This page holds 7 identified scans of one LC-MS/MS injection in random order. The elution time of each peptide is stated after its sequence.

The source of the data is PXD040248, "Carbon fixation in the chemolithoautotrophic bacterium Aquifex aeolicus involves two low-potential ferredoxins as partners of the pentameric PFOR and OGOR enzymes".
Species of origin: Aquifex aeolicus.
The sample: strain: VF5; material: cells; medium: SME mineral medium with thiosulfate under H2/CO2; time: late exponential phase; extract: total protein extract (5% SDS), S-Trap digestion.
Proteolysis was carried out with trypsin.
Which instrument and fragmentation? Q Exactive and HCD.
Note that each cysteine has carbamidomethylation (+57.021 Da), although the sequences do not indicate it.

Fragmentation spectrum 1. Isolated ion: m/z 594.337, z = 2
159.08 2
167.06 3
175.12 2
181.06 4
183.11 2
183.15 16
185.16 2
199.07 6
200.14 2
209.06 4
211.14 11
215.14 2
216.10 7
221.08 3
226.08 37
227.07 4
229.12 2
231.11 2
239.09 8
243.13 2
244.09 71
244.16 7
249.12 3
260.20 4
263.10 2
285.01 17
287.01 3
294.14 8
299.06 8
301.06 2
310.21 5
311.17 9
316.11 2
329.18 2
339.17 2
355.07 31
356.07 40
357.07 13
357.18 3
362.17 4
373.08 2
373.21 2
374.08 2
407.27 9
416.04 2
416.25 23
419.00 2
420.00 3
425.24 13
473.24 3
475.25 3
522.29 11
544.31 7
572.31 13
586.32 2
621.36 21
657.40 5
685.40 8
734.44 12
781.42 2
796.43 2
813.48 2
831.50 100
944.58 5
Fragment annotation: 183.15 = internal IP-CO, 211.14 = internal IP, 216.10 = a2, 226.08 = b2-H2O, 227.07 = b2-NH3, 244.09 = b2, 260.20 = y2, 263.10 = internal DF, 310.21 = internal PIV, 329.18 = a3, 339.17 = b3-H2O, 357.18 = b3, 362.17 = internal VDF, 407.27 = y3, 416.25 = y7++, 425.24 = internal PIVD, 475.25 = internal IVDF, 522.29 = y4, 572.31 = internal PIVDF, 621.36 = y5, 685.40 = internal PIVDFL, 734.44 = y6, 813.48 = y7-H2O, 831.50 = y7, 944.58 = y8
Top hit: ENIPIVDFLK, 0.99
Elution time: 133.0 minutes

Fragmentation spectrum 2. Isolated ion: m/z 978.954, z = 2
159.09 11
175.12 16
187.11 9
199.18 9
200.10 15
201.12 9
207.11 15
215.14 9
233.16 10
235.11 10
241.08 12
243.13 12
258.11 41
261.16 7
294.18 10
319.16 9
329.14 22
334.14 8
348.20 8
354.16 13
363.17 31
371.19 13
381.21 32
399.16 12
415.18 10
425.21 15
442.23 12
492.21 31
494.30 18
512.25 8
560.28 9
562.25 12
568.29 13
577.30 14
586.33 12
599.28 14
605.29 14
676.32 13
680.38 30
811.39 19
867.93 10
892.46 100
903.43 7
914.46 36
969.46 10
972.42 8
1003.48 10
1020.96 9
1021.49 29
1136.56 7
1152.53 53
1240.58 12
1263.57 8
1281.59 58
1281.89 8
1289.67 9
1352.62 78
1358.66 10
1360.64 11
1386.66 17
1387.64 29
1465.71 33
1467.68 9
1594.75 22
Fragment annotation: 159.09 = immonium W, 200.10 = internal AQ, 201.12 = internal IS, 207.11 = a2, 215.14 = internal EL-CO, 235.11 = b2, 243.13 = internal EL, 258.11 = internal QE, 294.18 = y2, 329.14 = internal AQE, 363.17 = b3, 371.19 = internal QEL, 381.21 = y3, 399.16 = internal PDW, 442.23 = internal AQEL, 492.21 = b4, 494.30 = y4, 512.25 = internal PDWI, 577.30 = a5, 599.28 = internal PDWIS, 605.29 = b5, 676.32 = b6, 680.38 = y5, 892.46 = y7, 1003.48 = y8-H2O, 1021.49 = y8, 1152.53 = y9, 1263.57 = y10-H2O, 1281.59 = y10, 1352.62 = y11, 1465.71 = y12, 1594.75 = y13
Top hit: YAQELAEMEPDWISFK, 0.99
Elution time: 135.4 minutes

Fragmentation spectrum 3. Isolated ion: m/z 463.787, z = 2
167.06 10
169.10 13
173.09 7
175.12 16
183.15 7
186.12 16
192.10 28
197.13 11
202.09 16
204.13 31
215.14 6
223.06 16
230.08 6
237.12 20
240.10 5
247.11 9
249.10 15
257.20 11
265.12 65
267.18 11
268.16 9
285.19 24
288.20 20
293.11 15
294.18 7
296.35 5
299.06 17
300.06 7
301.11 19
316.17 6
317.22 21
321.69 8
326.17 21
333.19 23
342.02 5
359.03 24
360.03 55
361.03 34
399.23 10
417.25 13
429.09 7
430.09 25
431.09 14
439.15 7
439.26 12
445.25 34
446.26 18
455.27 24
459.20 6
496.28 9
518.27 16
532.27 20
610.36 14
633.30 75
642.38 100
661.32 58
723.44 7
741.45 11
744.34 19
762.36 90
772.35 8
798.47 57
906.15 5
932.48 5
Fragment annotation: 169.10 = b2-NH3, 186.12 = b2, 204.13 = y2, 257.20 = a3, 267.18 = b3-H2O, 268.16 = b3-NH3, 285.19 = b3, 317.22 = y3, 321.69 = y6++, 326.17 = internal PVE, 439.26 = internal PVEL, 446.26 = y4, 455.27 = precursor-NH3++, 496.28 = internal PVELG, 610.36 = b6, 642.38 = y6, 723.44 = b7, 741.45 = y7, 798.47 = y8
Top hit: KGVPVELGK, 0.99
Elution time: 31.3 minutes

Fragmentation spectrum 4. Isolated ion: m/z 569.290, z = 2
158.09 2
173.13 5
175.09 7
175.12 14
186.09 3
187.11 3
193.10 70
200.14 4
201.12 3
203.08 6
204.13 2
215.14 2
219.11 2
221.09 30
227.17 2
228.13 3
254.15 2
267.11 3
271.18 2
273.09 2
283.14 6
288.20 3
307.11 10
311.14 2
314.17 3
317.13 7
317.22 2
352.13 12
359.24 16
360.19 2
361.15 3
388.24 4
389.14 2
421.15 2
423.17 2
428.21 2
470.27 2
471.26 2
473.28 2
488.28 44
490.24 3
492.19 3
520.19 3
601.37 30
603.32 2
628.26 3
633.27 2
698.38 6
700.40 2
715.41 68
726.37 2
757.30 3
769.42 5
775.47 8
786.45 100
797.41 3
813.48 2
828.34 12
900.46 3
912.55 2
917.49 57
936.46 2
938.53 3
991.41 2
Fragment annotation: 158.09 = y1-NH3, 175.09 = internal MA-CO, 175.12 = y1, 186.09 = internal AN, 193.10 = a2, 200.14 = internal NI-CO, 203.08 = internal MA, 221.09 = b2, 228.13 = internal NI, 271.18 = y2-NH3, 288.20 = y2, 314.17 = internal IEA, 317.13 = internal MAN, 352.13 = b3, 359.24 = y3, 423.17 = b4, 428.21 = internal ANIE, 470.27 = y4-H2O, 471.26 = y4-NH3, 488.28 = y4, 520.19 = b5-NH3, 601.37 = y5, 633.27 = b6-NH3, 698.38 = y6-NH3, 715.41 = y6, 769.42 = y7-NH3, 786.45 = y7, 900.46 = y8-NH3, 917.49 = y8
Top hit: GYMANIEALR, 0.99
Elution time: 98.4 minutes

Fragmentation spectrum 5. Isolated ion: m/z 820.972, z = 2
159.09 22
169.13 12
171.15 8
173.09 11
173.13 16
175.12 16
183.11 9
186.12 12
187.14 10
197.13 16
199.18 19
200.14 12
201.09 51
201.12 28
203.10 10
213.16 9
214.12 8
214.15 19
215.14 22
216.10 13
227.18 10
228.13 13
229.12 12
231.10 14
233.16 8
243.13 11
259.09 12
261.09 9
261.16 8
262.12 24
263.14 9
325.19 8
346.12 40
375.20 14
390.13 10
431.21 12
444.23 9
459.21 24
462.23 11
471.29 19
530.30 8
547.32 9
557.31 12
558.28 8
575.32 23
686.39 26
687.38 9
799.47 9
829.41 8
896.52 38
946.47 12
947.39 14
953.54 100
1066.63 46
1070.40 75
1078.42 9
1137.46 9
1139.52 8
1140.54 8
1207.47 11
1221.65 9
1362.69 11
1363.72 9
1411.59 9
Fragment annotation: 173.13 = a2, 183.11 = b2-H2O, 201.12 = b2, 228.13 = internal AGV, 325.19 = internal PAGV, 375.20 = internal IFN, 444.23 = b4-H2O, 462.23 = b4, 471.29 = y5, 547.32 = a5, 557.31 = b5-H2O, 575.32 = b5, 686.39 = y7, 799.47 = y8, 896.52 = y9, 953.54 = y10, 1066.63 = y11
Top hit: SIFNLIGPLTNPAGVK, 0.99
Elution time: 138.4 minutes

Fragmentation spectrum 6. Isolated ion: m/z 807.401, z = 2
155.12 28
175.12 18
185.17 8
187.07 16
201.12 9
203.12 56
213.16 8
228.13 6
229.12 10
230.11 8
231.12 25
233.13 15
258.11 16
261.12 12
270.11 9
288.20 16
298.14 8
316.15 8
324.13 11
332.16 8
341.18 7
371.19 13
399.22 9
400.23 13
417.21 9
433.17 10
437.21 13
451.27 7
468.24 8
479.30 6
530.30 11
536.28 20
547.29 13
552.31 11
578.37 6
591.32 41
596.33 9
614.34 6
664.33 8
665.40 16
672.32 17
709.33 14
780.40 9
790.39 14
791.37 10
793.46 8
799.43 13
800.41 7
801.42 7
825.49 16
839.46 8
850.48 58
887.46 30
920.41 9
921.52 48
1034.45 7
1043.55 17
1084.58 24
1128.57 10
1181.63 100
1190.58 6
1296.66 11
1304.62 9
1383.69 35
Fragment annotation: 175.12 = y1, 203.12 = a2, 231.12 = b2, 233.13 = internal PY-CO, 261.12 = internal PY, 288.20 = y2, 332.16 = internal PYA, 433.17 = b4, 451.27 = y3, 552.31 = y4, 591.32 = y10++, 665.40 = y5, 793.46 = y6, 850.48 = y7, 921.52 = y8, 1084.58 = y9, 1181.63 = y10, 1296.66 = y11, 1383.69 = y12
Top hit: VMSDPYAGQLTYIR, 0.99
Elution time: 112.3 minutes

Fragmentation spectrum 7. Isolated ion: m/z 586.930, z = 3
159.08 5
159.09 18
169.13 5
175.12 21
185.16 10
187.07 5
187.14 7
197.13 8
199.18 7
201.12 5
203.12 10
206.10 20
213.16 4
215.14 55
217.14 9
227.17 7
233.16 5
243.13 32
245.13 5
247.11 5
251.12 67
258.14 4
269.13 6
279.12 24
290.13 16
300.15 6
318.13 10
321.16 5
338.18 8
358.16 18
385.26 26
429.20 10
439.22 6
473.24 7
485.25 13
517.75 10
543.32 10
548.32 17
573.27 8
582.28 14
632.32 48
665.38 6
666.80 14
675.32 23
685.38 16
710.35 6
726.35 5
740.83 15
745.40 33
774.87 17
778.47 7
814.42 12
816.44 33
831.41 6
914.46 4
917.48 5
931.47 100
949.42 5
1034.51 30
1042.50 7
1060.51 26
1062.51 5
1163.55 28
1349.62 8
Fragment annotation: 159.09 = immonium W, 175.12 = y1, 251.12 = a2, 279.12 = b2, 385.26 = y3, 517.75 = y8++, 548.32 = y4, 573.27 = y9-H2O++, 582.28 = y9++, 666.80 = y10-NH3++, 675.32 = y10++, 685.38 = y5, 740.83 = y11++, 814.42 = y6, 1034.51 = y8, 1163.55 = y9, 1349.62 = y10
Top hit: MFMWEGYEHYPLR, 0.99
Looks chimeric with: LEDALFFYR (2+, m/z 587.30): 243.13 = b2, 338.18 = y2, 358.16 = b3, 429.20 = b4, 485.25 = y3, 632.32 = y4, 745.40 = y5, 816.44 = y6, 931.47 = y7, 1060.51 = y8
Elution time: 127.3 minutes